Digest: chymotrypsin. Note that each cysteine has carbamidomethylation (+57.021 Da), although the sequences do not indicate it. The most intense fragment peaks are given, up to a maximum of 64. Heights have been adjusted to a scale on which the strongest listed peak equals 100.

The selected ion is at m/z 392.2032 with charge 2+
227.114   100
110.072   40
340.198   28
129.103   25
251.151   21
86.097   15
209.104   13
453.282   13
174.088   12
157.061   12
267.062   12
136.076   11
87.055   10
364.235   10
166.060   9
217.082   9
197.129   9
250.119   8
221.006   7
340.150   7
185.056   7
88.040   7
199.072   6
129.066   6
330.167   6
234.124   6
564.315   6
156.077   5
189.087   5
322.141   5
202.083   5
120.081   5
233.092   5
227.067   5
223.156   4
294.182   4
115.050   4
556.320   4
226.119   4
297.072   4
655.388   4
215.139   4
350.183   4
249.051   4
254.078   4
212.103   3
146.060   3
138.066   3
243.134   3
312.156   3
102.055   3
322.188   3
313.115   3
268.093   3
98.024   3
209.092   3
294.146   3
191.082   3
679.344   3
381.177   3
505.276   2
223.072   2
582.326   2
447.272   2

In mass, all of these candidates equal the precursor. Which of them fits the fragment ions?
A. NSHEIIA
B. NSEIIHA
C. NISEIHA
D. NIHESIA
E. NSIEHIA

B.

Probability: 99%
Fragment matches:
imm. L/I: 86.097
a1: 87.055
imm. E: 102.055
imm. H: 110.072
a2: 174.088
b2-NH3: 185.056
int(SE-CO): 189.087
int(SE-H2O): 199.072
b2: 202.083
y2-H2O: 209.104
int(EI-CO): 215.139
int(SE): 217.082
int(IH-CO): 223.156
y2: 227.114
int(EI): 243.134
int(IH): 251.151
int(SEI-H2O): 312.156
b3-H2O: 313.115
y3-H2O: 322.188
int(SEI): 330.167
y3: 340.198
int(IIH): 364.235
y4: 453.282
y5-H2O: 564.315
y5: 582.326